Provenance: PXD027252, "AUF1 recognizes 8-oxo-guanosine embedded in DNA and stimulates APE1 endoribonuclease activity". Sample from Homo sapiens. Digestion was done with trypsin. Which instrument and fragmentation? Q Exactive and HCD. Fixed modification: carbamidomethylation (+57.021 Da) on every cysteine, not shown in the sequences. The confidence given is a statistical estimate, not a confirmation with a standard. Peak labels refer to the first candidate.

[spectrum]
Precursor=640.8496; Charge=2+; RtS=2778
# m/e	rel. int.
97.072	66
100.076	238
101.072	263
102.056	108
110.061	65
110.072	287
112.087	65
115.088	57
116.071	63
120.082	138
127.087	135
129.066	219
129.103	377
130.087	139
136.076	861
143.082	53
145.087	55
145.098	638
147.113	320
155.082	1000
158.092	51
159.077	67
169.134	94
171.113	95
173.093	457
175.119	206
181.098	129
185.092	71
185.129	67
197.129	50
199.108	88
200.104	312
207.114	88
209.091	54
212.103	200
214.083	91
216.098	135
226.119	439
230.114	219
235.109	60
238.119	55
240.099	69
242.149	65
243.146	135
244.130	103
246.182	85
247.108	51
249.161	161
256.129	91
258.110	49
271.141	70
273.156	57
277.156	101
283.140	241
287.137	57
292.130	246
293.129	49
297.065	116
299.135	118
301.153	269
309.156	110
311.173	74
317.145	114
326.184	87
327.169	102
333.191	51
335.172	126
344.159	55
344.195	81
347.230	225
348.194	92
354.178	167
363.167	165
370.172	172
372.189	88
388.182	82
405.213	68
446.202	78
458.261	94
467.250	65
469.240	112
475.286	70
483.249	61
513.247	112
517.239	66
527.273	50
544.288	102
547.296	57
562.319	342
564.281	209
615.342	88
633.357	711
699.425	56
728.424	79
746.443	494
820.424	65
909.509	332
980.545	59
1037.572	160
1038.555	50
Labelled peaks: 101.072 Q immonium, 129.066 internal AG, 129.103 y1-H2O, 130.087 y1-NH3, 136.076 Y immonium, 145.098 a2, 147.113 y1, 155.082 b2-H2O, 159.077 internal AS, 173.093 b2, 185.129 internal IA, 200.104 internal AGA, 207.114 internal AY-CO, 212.103 internal QT-H2O, 216.098 internal SQ, 226.119 b3-H2O, 230.114 internal QT, 235.109 internal AY, 244.130 b3, 246.182 y2, 249.161 internal YI-CO, 273.156 a4, 277.156 internal YI, 283.140 b4-H2O, 287.137 internal ASQ, 292.130 internal GAY, 299.135 internal SQT-H2O, 301.153 b4, 317.145 internal SQT, 344.195 a5, 347.230 y3, 348.194 internal AYI, 354.178 b5-H2O, 363.167 internal AGAY, 372.189 b5, 388.182 internal ASQT, 405.213 internal GAYI, 458.261 y4-NH3, 475.286 y4, 517.239 b6-H2O, 562.319 y5, 615.342 y6-H2O, 633.357 y6, 746.443 y7, 909.509 y8, 980.545 y9, 1037.572 y10
Likeliest peptide: ATAGAYIASQTVK
Assignment confidence: very high, 99%
Calculated mass: 1279.6772 Da
Share of listed intensity explained: 69%
Bond coverage: 11 of 12
From protein: Proteasome subunit beta type-5 (PSMB5, P28074)
Protein positions: 79-91
Order taken from the database: A1-T2